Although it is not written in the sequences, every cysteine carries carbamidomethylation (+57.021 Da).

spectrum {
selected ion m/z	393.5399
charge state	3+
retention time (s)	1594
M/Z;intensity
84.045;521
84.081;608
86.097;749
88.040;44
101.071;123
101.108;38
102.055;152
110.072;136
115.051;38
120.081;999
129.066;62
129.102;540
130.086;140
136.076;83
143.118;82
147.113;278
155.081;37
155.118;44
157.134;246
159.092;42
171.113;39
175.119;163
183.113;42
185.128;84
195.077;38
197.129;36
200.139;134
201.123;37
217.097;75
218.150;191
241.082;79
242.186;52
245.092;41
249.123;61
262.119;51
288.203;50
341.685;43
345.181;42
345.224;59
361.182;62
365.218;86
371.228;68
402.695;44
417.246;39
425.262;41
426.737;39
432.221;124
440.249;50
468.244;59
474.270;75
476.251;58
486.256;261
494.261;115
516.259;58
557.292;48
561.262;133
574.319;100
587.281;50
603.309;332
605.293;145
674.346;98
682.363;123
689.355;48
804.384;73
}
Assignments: y(1)+ (147.113), y(2)+ (218.150), y(3)+ (365.218), y(3)++ (183.113), y(4)+ (494.261), b(2)+ (242.186), b(3)+ (371.228), b(4)+ (486.256), b(5)+ (557.292), y(1)-H2O+ (129.102), y(1)-NH3+ (130.086), y(2)-H2O+ (200.139), y(2)-NH3+ (201.123), y(4)-H2O+ (476.251), y(5)-NH3+ (605.293), b(4)-H2O+ (468.244), a(1)+ (101.108), imm. E-H2O (84.045), imm. K-NH3 (84.081), imm. L/I (86.097), imm. D (88.040), imm. Q (101.071), imm. E (102.055), imm. F (120.081)
Leading candidate: KLEDAQEFAK, high, 99%
Modifications: none
Calculated mass: 1177.5979 Da
Cleavages seen: 8 of 9
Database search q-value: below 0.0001

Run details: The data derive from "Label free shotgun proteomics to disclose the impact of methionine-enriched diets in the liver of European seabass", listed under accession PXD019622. The sample derives from Dicentrarchus labrax. Sample conditions: material: liver; time: 85 days of feeding. enzyme=trypsin. Source instrument: Q Exactive.